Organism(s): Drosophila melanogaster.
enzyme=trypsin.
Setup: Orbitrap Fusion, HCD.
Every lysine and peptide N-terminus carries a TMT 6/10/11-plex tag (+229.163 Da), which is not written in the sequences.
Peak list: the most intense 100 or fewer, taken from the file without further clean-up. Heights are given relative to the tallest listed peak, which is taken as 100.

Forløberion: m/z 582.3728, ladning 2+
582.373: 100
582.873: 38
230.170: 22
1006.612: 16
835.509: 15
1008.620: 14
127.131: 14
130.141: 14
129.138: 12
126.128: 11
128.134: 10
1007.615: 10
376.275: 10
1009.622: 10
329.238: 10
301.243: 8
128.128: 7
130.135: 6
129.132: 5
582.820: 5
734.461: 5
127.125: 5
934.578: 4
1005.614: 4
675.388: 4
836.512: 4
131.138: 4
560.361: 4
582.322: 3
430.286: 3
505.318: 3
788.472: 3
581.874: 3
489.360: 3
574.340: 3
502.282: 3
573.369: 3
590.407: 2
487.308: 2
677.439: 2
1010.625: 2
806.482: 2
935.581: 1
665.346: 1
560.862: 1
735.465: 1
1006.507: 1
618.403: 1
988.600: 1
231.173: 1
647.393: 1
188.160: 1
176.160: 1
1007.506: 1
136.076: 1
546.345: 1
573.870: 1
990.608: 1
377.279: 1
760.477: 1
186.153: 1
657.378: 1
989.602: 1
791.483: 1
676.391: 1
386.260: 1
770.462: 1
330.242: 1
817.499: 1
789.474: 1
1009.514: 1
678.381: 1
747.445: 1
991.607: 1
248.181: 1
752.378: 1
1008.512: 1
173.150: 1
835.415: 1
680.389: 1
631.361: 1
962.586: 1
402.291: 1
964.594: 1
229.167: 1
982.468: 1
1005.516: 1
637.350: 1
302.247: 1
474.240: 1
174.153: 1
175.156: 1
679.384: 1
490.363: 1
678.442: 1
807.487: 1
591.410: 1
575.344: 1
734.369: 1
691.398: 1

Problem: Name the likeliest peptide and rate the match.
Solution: VTGSTLK
Confidence: 0.99

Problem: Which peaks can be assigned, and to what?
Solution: parent^2+ 582.373, parent^2+ 13C 582.873, tag ion 230.170, y6 835.509, tag reporter 127.131, tag reporter 130.141, tag reporter 129.138, tag reporter 126.128, tag reporter 128.134, y1 376.275, b1 329.238, a1 301.243, tag reporter 128.128, tag reporter 130.135, tag reporter 129.132, y5 734.461, tag reporter 127.125, b5 675.388, y6 13C 836.512, tag reporter 131.138, b2 430.286, b6 788.472, y2 489.360, b4 574.340, parent-H2O^2+ 573.369, y3 590.407, b3 487.308, y4 677.439, y5 13C 735.465, tag ion 13C 231.173, a5 647.393, a4 546.345, parent-H2O^2+ 13C 573.870, y1 13C 377.279, a6 760.477, b5-H2O 657.378, b5 13C 676.391, b6-H2O 770.462, b1 13C 330.242, y6-H2O 817.499, b6 13C 789.474, a2 402.291, a1 13C 302.247, y2 13C 490.363, y4 13C 678.442, y3 13C 591.410, b4 13C 575.344

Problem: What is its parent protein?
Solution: RE28319p (FipoQ, Q8IGU5), residues 300 to 306.